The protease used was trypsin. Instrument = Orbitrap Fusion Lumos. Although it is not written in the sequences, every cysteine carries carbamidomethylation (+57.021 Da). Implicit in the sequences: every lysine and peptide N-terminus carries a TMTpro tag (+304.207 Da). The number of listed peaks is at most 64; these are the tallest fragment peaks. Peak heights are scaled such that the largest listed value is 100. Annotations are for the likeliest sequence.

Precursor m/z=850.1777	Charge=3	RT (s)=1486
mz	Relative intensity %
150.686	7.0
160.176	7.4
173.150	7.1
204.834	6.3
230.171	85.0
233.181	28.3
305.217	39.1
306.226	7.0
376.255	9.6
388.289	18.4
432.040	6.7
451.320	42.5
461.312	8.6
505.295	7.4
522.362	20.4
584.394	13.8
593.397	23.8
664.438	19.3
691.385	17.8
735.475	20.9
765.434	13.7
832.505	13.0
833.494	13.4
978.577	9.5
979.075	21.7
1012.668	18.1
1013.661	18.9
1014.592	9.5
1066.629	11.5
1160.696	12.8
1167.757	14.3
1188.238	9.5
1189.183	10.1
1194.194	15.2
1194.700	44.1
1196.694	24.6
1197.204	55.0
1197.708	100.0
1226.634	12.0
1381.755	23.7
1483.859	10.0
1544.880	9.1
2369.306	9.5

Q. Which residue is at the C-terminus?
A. K = lysine.

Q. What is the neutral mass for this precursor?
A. 2547.511 Da [(m/z − 1.00728) × 3].

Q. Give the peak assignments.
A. 451.320 (y1), 522.362 (y2), 593.397 (y3), 664.438 (y4), 735.475 (y5), 1167.757 (y6), 584.394 (y6 2+), 376.255 (b1), 505.295 (b2), 1066.629 (b4), 1381.755 (b7), 691.385 (b7 2+), 978.577 (b10 2+), 305.217 (tag ion), 979.075 (b10 2+ 13C)

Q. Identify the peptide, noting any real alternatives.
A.
  AEEKEADKAAAAK (prob. 99%)

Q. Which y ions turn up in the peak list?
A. y1, y2, y3, y4, y5 and y6.

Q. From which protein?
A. Brain acid soluble protein 1 (Basp1, Q91XV3), residues 69 to 81.